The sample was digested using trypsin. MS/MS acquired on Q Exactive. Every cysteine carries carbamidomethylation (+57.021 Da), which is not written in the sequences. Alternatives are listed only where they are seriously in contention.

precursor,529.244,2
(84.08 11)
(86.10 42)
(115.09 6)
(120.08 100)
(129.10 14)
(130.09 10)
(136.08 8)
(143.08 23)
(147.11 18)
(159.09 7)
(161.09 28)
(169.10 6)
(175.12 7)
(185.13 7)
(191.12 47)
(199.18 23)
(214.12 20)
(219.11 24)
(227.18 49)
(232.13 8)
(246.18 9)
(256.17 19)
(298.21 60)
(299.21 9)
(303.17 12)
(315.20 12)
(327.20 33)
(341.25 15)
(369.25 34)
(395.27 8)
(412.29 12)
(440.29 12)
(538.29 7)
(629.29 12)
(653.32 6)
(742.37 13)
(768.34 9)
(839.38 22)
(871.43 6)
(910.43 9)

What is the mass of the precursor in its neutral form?
1056.473 Da. Working: subtract the proton mass 1.00728 from the m/z, then multiply by 2.

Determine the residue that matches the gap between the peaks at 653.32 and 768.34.
Delta = 115.02; match: aspartate (D) (residue mass 115.03).

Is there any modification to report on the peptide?
Negative.

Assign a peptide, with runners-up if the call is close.
FAADDYEVK (0.99)

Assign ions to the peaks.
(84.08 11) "Imm-K-NH3"
(86.10 42) "?"
(115.09 6) "?"
(120.08 100) "Imm-F"
(129.10 14) "y1-H2O"
(130.09 10) "y1-NH3"
(136.08 8) "Imm-Y"
(143.08 23) "?"
(147.11 18) "y1"
(159.09 7) "?"
(161.09 28) "?"
(169.10 6) "?"
(175.12 7) "?"
(185.13 7) "?"
(191.12 47) "a2"
(199.18 23) "?"
(214.12 20) "?"
(219.11 24) "b2"
(227.18 49) "?"
(232.13 8) "?"
(246.18 9) "y2"
(256.17 19) "?"
(298.21 60) "?"
(299.21 9) "?"
(303.17 12) "?"
(315.20 12) "?"
(327.20 33) "?"
(341.25 15) "?"
(369.25 34) "?"
(395.27 8) "?"
(412.29 12) "?"
(440.29 12) "?"
(538.29 7) "y4"
(629.29 12) "?"
(653.32 6) "y5"
(742.37 13) "?"
(768.34 9) "y6"
(839.38 22) "y7"
(871.43 6) "?"
(910.43 9) "?"

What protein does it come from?
Periplasmic binding protein (Pden_2980, A1B6B9), residues 275 to 283.

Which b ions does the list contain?
b2.

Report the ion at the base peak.
The identity of the m/z 120.08 peak is Imm-F: the immonium ion of phenylalanine.

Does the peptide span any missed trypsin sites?
There are none.